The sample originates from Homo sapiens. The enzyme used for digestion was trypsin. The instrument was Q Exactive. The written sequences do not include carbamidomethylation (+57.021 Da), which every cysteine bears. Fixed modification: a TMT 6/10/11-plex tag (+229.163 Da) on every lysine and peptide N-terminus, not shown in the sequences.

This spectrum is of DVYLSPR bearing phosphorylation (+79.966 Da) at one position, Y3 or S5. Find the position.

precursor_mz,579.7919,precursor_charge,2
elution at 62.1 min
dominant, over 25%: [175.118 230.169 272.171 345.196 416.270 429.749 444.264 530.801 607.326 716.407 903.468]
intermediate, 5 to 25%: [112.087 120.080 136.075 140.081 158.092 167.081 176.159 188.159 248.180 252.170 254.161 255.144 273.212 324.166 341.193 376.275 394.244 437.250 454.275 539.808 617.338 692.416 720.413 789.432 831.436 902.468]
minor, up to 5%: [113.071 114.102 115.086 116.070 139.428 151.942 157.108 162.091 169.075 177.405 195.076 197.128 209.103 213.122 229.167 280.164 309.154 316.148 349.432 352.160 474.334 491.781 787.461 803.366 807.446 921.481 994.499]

The modification resides on S5; written in full, DVYLS[Phospho]PR. The evidence from b3 at 607.326 and b4 at 720.413 fits S5 and not Y3.

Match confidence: 99%
Assigned peaks: [(112.087, "imm. R-NH3"), (136.075, "imm. Y"), (157.108, "y1-H2O"), (158.092, "y1-NH3"), (175.118, "y1"), (230.169, "intact tag"), (254.161, "y2-H2O"), (255.144, "y2-NH3"), (272.171, "y2"), (341.193, "y3-H3PO4"), (345.196, "b1"), (416.270, "a2"), (444.264, "b2"), (454.275, "y4-H3PO4"), (530.801, "parent-H3PO4²⁺"), (607.326, "b3"), (617.338, "y5-H3PO4"), (692.416, "a4"), (716.407, "y6-H3PO4"), (720.413, "b4"), (789.432, "b5-H3PO4")]